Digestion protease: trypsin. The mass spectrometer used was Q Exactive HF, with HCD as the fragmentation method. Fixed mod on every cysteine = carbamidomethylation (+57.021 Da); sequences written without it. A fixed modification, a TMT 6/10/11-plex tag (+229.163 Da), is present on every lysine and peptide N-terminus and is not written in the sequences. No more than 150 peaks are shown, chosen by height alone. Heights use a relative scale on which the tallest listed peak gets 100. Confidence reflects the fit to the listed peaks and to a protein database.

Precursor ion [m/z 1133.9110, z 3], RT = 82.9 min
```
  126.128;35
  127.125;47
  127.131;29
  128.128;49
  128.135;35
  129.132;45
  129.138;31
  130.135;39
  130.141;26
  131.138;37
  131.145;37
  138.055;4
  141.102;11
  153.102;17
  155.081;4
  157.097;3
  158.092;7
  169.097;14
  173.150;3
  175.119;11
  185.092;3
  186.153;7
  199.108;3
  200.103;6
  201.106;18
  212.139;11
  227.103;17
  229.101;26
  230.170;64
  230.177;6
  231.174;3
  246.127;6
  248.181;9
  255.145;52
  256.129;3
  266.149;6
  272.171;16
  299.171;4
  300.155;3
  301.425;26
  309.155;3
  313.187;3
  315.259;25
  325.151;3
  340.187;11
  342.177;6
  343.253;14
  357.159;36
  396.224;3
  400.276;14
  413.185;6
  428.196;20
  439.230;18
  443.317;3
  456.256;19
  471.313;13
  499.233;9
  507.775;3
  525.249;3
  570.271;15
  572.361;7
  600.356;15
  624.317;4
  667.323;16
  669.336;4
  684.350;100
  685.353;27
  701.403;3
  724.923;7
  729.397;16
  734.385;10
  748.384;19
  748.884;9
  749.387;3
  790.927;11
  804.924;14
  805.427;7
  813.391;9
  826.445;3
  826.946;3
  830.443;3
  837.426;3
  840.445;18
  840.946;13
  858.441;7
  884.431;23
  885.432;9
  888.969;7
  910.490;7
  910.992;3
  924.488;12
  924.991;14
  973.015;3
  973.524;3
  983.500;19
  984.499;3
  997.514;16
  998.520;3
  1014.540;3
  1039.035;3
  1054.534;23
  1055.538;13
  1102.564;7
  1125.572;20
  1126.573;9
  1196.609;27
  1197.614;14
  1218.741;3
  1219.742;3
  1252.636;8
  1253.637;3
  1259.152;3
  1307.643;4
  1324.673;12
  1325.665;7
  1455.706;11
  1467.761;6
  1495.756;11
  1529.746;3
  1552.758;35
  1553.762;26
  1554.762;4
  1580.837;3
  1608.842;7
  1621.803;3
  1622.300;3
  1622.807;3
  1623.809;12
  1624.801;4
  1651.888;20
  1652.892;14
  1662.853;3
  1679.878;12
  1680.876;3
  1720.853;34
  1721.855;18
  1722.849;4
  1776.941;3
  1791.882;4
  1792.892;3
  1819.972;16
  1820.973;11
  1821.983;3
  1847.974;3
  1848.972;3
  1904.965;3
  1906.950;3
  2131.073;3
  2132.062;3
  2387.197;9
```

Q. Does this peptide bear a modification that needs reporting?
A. No, none.

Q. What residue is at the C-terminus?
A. The residue is arginine (R).

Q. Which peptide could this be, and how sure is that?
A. LGAEEERPGTPELAPAPMQAAAVAEPMPSPR, 0.99

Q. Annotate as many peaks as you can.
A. 126.128 = reporter, 127.125 = reporter, 127.131 = reporter, 128.128 = reporter, 128.135 = reporter, 129.132 = reporter, 129.138 = reporter, 130.135 = reporter, 130.141 = reporter, 131.138 = reporter, 131.145 = reporter, 141.102 = internal AP-CO, 155.081 = internal PG, 157.097 = internal PS-CO, 158.092 = y1-NH3, 169.097 = internal AP, 175.119 = y1, 185.092 = internal PS, 199.108 = internal TP, 200.103 = internal QA, 201.106 = internal PM-CO, 227.103 = internal PE, 229.101 = internal PM, 230.170 = intact tag, 231.174 = intact tag+i, 255.145 = y2-NH3, 256.129 = internal PGT, 266.149 = internal PAP, 272.171 = y2, 300.155 = internal VAE, 313.187 = internal AAAV, 315.259 = a1, 340.187 = internal PEL, 342.177 = y3-NH3, 343.253 = b1, 357.159 = internal PMQ, 400.276 = b2, 413.185 = internal PMPS, 428.196 = internal APMQ, 439.230 = y4-NH3, 443.317 = a3, 456.256 = y4, 471.313 = b3, 499.233 = internal PMQAA, 507.775 = b7²⁺, 525.249 = internal PAPMQ, 570.271 = y5-NH3, 572.361 = a4, 600.356 = b4, 667.323 = y6-NH3, 684.350 = y6, 685.353 = y6+i, 701.403 = a5, 729.397 = b5, 748.384 = b12²⁺, 748.884 = b12²⁺+i, 749.387 = b12²⁺+2i, 804.924 = b13²⁺, 805.427 = b13²⁺+i, 813.391 = y7, 830.443 = a6, 840.445 = b14²⁺, 840.946 = b14²⁺+i, 858.441 = b6, 884.431 = y8, 885.432 = y8+i, 888.969 = b15²⁺, 924.488 = b16²⁺, 924.991 = b16²⁺+i, 983.500 = y9, 984.499 = y9+i, 997.514 = b7-NH3, 998.520 = b7-NH3+i, 1014.540 = b7, 1054.534 = y10, 1055.538 = y10+i, 1102.564 = b19²⁺, 1125.572 = y11, 1126.573 = y11+i, 1196.609 = y12, 1197.614 = y12+i, 1252.636 = b10-NH3, 1253.637 = b10-NH3+i, 1307.643 = y13-NH3, 1324.673 = y13, 1325.665 = y13+i, 1455.706 = y14, 1467.761 = a12, 1495.756 = b12, 1552.758 = y15, 1553.762 = y15+i, 1554.762 = y15+2i, 1608.842 = b13, 1623.809 = y16, 1624.801 = y16+i, 1651.888 = a14, 1652.892 = a14+i, 1662.853 = b14-NH3, 1679.878 = b14, 1680.876 = b14+i, 1720.853 = y17, 1721.855 = y17+i, 1722.849 = y17+2i, 1776.941 = b15, 1791.882 = y18, 1792.892 = y18+i, 1819.972 = a16, 1820.973 = a16+i, 1821.983 = a16+2i, 1847.974 = b16, 1848.972 = b16+i, 1904.965 = y19, 2131.073 = y21, 2132.062 = y21+i